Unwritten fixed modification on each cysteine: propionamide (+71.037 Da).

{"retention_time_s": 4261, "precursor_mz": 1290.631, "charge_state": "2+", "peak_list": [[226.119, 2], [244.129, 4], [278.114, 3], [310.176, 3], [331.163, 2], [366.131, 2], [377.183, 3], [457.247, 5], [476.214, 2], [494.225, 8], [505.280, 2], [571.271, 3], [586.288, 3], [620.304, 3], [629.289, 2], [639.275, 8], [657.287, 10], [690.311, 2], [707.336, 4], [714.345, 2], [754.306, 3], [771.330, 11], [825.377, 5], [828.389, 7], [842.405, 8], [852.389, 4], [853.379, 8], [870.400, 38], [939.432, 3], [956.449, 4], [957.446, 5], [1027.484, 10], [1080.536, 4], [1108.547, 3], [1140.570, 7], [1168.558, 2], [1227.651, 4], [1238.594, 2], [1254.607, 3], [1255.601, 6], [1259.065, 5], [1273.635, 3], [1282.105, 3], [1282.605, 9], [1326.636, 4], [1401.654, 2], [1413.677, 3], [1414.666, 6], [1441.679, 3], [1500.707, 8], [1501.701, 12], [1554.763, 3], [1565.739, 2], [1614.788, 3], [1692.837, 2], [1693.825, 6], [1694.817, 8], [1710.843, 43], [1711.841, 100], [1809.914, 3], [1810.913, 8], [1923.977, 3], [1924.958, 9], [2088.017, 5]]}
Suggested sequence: YSDKYNVPISSADIAQNQEFYK (confidence 90%)
PTMs: none
Elemental formula: C116H170N28O39
Monoisotopic mass: 2579.2180 Da
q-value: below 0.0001
Observed mass: 2579.247 Da
Peak labels:
- 310.176: y2 +YK
- 457.247: y3 +F
- 586.288: y4 +E
- 714.345: y5 +Q
- 828.389: y6 +N
- 956.449: y7 +Q
- 1027.484: y8 +A
- 1140.570: y9 +I
- 1255.601: y10 +D
- 1326.636: y11 +A
- 1413.677: y12 +S
- 707.336: y12++
- 1500.707: y13 +S
- 1710.843: y15 +PI
- 1809.914: y16 +V
- 366.131: b3 +YSD
- 494.225: b4 +K
- 657.287: b5 +Y
- 771.330: b6 +N
- 870.400: b7 +V
- 1080.536: b9 +PI
- 1254.607: b11 +SS
- 939.432: y7-NH3
- 1692.837: y15-H2O
- 1693.825: y15-NH3
- 476.214: b4-H2O
- 639.275: b5-H2O
- 754.306: b6-NH3
- 852.389: b7-H2O
- 853.379: b7-NH3
- 629.289: a5
- 842.405: a7
- 1282.105: precursor-NH3++
- 244.129: int DK
- 278.114: int YN
- 331.163: int SDK
- 377.183: int YNV
- 505.280: int KYNV
- 571.271: int PISSAD
- 957.446: y7 iso1
- 1282.605: precursor-NH3++ iso1
- 1501.701: y13 iso1
- 1694.817: y15-NH3 iso1

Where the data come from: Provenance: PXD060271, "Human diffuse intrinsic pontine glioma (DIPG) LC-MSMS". The sample was taken from Homo sapiens. Digest: trypsin. Mass spectrometer Q Exactive HF, fragmentation HCD.